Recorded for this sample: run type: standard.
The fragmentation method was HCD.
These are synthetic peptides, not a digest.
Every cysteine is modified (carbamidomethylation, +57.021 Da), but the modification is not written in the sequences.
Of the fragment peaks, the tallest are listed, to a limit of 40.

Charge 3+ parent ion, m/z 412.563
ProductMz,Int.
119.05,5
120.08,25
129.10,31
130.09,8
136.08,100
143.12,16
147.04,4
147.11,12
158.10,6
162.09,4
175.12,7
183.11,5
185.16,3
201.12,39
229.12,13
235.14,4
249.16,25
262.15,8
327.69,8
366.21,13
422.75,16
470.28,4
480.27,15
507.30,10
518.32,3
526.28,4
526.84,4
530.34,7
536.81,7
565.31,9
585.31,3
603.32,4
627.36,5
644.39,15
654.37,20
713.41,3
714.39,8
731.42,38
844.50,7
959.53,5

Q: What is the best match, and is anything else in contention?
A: YLDLSNNRLK
Conf.: confident

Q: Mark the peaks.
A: 147.11 [y(1) +K] | 530.34 [y(4) +NRL] | 644.39 [y(5) +N] | 731.42 [y(6) +S] | 366.21 [y(6)++] | 844.50 [y(7) +L] | 422.75 [y(7)++] | 959.53 [y(8) +D] | 480.27 [y(8)++] | 536.81 [y(9)++ +L] | 129.10 [y(1)-H2O] | 130.09 [y(1)-NH3] | 627.36 [y(5)-NH3] | 713.41 [y(6)-H2O] | 714.39 [y(6)-NH3] | 249.16 [a(2)] | 183.11 [internal LS-H2O] | 201.12 [internal LS] | 229.12 [internal LD] | 136.08 [imm Y]

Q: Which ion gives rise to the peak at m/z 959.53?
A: The ion observed at m/z 959.53 is y(8). It represents the last 8 residues (DLSNNRLK), charge 1+.

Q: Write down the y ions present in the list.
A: y1, y4, y5, y6, y7, y8 and y9.